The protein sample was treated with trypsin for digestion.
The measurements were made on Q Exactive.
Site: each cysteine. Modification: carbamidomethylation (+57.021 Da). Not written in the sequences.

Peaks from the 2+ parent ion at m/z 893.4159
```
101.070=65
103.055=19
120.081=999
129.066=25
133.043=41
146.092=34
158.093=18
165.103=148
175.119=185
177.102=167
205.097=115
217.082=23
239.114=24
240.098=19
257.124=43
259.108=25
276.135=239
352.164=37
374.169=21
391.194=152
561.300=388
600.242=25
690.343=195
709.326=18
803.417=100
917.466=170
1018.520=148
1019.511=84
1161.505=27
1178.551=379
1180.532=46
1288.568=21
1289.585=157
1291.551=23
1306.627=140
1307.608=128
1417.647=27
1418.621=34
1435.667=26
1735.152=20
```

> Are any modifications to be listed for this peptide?
Modifications to report: none.

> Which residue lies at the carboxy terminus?
Residue: arginine (R).

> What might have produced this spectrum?
GFFQQCTNLEGLSER (almost certain)

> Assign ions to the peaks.
| m/z | ion |
|---|---|
| 175.119 | y1 |
| 391.194 | y3 |
| 561.300 | y5 |
| 690.343 | y6 |
| 803.417 | y7 |
| 917.466 | y8 |
| 1018.520 | y9 |
| 1178.551 | y10 |
| 205.097 | b2 |
| 352.164 | b3 |
| 158.093 | y1-NH3 |
| 374.169 | y3-NH3 |
| 1161.505 | y10-NH3 |
| 1289.585 | y11-NH3 |
| 1417.647 | y12-NH3 |
| 709.326 | y12-NH3^2 |
| 177.102 | a2 |
| 217.082 | internal SE |
| 257.124 | internal QQ |
| 276.135 | internal FQ |
| 101.070 | imm(Q) |
| 120.081 | imm(F) |
| 133.043 | imm(C(cam)) |